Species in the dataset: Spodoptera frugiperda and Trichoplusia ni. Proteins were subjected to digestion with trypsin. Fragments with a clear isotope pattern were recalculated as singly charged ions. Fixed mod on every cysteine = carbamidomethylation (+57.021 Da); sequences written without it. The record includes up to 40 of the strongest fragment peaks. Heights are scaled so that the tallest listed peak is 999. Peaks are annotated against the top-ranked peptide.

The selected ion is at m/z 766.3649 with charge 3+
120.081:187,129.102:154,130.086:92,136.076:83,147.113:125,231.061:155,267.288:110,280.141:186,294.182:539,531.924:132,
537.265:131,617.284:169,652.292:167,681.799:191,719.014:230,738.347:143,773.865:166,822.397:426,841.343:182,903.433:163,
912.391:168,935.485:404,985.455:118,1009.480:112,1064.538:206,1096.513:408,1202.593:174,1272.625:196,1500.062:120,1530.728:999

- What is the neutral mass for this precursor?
  Take the m/z, subtract 1.00728, multiply what remains by 3, and you get 2296.073 Da.

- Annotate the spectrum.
  120.081,F immonium
129.102,y1-H2O
130.086,y1-NH3
147.113,y1
280.141,b3
294.182,y2
537.265,y4
617.284,b12++
652.292,y5
681.799,b13++
738.347,b14++
773.865,b15++
822.397,y7
841.343,b8
912.391,b9
935.485,y8
1009.480,y18++
1064.538,y9
1096.513,b11
1272.625,y11

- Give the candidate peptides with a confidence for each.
  - AAHGMQNMALAHEIAVDQDFK (almost certain, 99%)

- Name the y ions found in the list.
  y1, y2, y4, y5, y7, y8, y9, y11 and y18.